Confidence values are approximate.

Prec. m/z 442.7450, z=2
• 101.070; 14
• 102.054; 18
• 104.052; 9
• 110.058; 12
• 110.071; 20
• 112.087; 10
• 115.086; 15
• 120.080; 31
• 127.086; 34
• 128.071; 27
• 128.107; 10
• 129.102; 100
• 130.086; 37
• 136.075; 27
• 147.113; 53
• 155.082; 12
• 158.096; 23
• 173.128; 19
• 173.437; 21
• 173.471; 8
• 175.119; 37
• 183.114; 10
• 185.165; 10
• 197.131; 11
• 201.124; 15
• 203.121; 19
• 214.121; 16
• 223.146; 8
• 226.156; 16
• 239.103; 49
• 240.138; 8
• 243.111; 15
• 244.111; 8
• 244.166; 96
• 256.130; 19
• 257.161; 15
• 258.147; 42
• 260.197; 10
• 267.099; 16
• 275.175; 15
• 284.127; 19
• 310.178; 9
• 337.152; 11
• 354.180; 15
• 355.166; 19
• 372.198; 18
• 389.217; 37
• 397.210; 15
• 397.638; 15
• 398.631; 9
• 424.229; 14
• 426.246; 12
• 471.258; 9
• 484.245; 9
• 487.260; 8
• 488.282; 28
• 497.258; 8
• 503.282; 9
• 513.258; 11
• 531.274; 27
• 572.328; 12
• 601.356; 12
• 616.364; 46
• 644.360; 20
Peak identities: 101.070: Imm-Q, 102.054: Imm-E, 127.086: a1, 129.102: y1-H2O, 130.086: y1-NH3, 147.113: y1, 155.082: b1, 256.130: a2, 257.161: y2-H2O, 258.147: y2-NH3, 267.099: b2-NH3, 275.175: y2, 284.127: b2, 389.217: y3, 397.210: b3, 471.258: y4-NH3, 488.282: y4, 601.356: y5
Likeliest peptide: [+26.0157]-QELVNQK - 0.90
Modified residues: an acetaldehyde adduct on the N-terminus | Calculated monoisotopic mass: 883.4763 Da | Intensity explained: 37% | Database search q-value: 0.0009 | Protein match: Phosphatidylinositol transfer protein alpha isoform (Pitpna, P53810) | Location: 180-186

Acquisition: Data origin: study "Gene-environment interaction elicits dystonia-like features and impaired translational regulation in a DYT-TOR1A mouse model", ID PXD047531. Sample origin: Mus musculus. Experimental condition: material: cerebral cortex; treatment: naive (no nerve injury); fraction: 5. Digestion of the proteins employed trypsin. Which instrument and fragmentation? Orbitrap Fusion and HCD.